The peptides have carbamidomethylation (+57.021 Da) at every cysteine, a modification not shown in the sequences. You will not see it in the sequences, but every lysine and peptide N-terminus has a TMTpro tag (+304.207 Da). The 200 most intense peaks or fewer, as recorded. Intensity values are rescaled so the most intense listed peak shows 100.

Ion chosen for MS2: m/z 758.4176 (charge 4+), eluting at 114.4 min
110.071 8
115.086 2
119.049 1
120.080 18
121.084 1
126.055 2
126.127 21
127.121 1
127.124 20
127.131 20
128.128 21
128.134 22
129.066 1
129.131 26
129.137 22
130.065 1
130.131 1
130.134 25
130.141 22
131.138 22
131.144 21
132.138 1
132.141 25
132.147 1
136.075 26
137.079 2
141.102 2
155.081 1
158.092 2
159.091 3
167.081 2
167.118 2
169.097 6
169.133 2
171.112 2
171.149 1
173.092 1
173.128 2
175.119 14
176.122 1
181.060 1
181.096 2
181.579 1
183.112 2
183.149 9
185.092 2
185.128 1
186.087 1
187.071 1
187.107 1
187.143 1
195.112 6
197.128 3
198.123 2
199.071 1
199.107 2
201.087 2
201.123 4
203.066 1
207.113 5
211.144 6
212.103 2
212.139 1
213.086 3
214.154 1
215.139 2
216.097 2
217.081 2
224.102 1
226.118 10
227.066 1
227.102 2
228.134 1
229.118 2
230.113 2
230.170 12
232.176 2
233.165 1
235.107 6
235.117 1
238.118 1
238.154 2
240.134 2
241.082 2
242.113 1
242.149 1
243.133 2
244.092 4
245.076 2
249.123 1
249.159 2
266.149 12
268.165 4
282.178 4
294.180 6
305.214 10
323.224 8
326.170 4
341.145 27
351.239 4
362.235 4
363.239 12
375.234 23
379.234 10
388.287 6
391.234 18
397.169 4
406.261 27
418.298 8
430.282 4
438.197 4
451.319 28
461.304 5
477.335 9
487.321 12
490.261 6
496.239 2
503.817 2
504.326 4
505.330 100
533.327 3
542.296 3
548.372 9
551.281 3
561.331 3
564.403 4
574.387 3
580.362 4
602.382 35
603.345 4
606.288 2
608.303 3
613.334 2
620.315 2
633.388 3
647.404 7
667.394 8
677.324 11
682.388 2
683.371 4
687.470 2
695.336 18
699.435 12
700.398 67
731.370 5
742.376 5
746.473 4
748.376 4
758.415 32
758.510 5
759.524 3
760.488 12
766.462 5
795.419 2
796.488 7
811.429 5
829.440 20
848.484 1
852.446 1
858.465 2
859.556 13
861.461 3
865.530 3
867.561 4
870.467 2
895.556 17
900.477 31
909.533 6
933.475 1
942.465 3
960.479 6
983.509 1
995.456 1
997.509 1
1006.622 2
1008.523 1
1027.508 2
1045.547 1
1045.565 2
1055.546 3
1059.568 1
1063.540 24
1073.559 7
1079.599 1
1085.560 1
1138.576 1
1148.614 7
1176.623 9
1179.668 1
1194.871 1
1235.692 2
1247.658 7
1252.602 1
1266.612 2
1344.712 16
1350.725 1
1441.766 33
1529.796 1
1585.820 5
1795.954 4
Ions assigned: 126.127 tag reporter, 127.121 tag reporter, 127.124 tag reporter, 127.131 tag reporter, 128.128 tag reporter, 128.134 tag reporter, 129.131 tag reporter, 129.137 tag reporter, 130.131 tag reporter, 130.134 tag reporter, 130.141 tag reporter, 131.138 tag reporter, 131.144 tag reporter, 132.138 tag reporter, 132.141 tag reporter, 132.147 tag reporter, 136.075 imm(Y), 137.079 imm(Y) isotope, 141.102 PA-CO internal, 158.092 y1-NH3, 167.081 SP-H2O internal, 167.118 PP-CO internal, 169.097 PA internal, 169.133 VP-CO internal, 171.112 LG internal, 173.092 AE-CO internal, 173.128 SL-CO internal, 175.119 y1, 176.122 y1 isotope, 183.112 SL-H2O internal, 183.149 PL-CO internal, 185.092 SP internal, 185.128 AL internal, 195.112 PP internal, 197.128 VP internal, 198.123 PQ-CO internal, 199.107 EP-CO internal, 201.087 AE internal, 201.123 SL internal, 203.066 DS internal, 207.113 YA-CO internal, 211.144 PL internal, 213.086 DP internal, 216.097 QD-CO internal, 224.102 GSP-H2O internal, 226.118 PQ internal, 227.102 EP internal, 229.118 LD internal, 235.107 YA internal, 242.113 GSP internal, 244.092 QD internal, 266.149 PPA internal, 268.165 PLG internal, 282.178 PAL internal, 294.180 VPP internal, 305.214 cleaved tag, 326.170 DPL internal, 341.145 PQD internal, 375.234 y3, 379.234 PPAL internal, 391.234 VPPP internal, 406.261 b1, 438.197 PQDP internal, 477.335 a2, 487.321 b2-H2O, 490.261 y4, 505.330 b2, 542.296 PPALY internal, 551.281 PQDPL internal, 574.387 a3, 602.382 b3, 603.345 y5, 608.303 PQDPLG internal, 613.334 PPALYA internal, 682.388 y6-H2O, 683.371 y6-NH3, 699.435 b4, 700.398 y6, 758.415 p++++, 796.488 b5, 811.429 y7-H2O, 829.440 y7, 867.561 a6, 895.556 b6, 900.477 y8, 1063.540 y9, 1176.623 y10, 1235.692 b9, 1247.658 y11, 1344.712 y12, 1441.766 y13, 1585.820 y15, 1795.954 y17
Top candidate: TVPPPVPQDPLGSPPALYAEPLDSLR [very strong, 99%]
Molecular formula: C133[13C]7H221N31[15N]2O41; Mass error: +0.5 ppm; Matched intensity: 73%; Cleavages seen: 20 of 25; From protein: Docking protein 1 (Dok1, P97465); Order not fixed by the main ion series: P7-D9, P10-L11, G12-S13, S24-L25
Apparently also in the isolation window: QQLDSFDEFIQMSVQR, 3+, precursor 759.05. Ions: 561.331 b2, 620.315 y5, 748.376 y6, 861.461 y7, 1008.523 y8, 1138.576 b7, 1252.602 y10

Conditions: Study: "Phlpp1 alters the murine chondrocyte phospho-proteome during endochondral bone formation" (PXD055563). This one is from Mus musculus. Sample conditions: material: chondrocytes; extract: total protein (unenriched); fraction: 02. Digest: trypsin. The instrument in this experiment was Orbitrap Fusion Lumos.